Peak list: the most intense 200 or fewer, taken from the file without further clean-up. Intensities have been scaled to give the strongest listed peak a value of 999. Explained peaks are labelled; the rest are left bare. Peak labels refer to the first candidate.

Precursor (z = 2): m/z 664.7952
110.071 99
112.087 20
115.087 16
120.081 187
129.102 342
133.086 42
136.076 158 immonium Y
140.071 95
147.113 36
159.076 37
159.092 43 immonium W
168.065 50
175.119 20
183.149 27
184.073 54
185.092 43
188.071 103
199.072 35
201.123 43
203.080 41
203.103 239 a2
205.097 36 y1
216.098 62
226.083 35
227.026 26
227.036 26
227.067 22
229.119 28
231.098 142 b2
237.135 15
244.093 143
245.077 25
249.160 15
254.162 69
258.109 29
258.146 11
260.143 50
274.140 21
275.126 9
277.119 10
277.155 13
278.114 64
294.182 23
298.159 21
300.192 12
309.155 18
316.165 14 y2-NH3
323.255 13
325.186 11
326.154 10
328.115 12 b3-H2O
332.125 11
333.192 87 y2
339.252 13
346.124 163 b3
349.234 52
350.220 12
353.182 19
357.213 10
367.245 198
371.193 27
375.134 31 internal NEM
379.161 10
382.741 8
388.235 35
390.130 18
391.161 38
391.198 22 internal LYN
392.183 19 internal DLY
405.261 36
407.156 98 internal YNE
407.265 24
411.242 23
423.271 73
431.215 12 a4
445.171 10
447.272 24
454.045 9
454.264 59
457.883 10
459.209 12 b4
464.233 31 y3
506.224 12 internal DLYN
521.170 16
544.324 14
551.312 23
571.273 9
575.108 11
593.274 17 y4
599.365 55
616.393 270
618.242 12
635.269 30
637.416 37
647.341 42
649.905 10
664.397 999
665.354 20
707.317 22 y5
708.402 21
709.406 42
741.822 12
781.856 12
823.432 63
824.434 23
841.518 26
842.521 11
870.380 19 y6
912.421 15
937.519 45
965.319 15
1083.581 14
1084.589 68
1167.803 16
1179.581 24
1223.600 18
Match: TEDLYNEMKW
Assignment confidence: very strong
Chemical formula: C59H85N13O20S
Theoretical neutral mass: 1327.5755 Da
Precursor mass error: +0.3 ppm
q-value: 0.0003
Species: Homo sapiens
Measured neutral mass: 1327.576 Da
Further peaks fit a co-eluting peptide: NEFIDASRLVY, charge 2, m/z 663.84; its peaks: b2 244.093, b3 391.161, y6 708.402, y7 823.432, y9 1083.581

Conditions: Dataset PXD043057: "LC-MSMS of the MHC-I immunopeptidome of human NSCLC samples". Sample: Homo sapiens. The sample: material: lung tumor tissue; clinical group: non-small cell lung carcinoma; extract: MHC class I immunoprecipitation (W6/32), eluted peptides. Digestion protocol: none (no protease). The data come from orbitrap.